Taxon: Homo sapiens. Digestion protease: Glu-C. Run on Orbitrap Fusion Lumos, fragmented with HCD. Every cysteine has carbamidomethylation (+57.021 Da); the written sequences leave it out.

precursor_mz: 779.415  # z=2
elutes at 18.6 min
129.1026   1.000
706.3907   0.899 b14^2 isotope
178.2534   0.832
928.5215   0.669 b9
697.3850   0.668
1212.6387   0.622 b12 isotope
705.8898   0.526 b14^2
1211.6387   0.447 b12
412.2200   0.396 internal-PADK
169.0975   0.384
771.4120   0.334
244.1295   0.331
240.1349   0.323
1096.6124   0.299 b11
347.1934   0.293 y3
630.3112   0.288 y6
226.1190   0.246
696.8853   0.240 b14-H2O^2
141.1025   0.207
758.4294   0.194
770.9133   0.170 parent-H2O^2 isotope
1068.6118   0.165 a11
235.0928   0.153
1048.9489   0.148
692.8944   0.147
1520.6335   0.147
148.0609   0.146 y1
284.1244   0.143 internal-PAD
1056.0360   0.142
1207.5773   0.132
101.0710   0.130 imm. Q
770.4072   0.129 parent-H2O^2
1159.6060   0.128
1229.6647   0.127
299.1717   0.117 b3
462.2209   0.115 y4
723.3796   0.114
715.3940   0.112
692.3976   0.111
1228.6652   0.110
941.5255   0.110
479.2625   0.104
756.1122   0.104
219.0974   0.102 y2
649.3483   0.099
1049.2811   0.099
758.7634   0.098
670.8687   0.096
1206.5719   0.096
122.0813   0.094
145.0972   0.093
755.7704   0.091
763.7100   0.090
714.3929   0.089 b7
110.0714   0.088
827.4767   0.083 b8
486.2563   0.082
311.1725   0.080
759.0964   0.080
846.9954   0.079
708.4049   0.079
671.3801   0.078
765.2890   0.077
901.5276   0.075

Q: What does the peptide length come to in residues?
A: 15 residues long.

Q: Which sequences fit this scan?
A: LGQTGTRLTPADKAE (0.99)

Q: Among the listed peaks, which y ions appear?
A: y1, y2, y3, y4 and y6.

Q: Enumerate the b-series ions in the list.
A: b3, b7, b8, b9, b11, b12 and b14.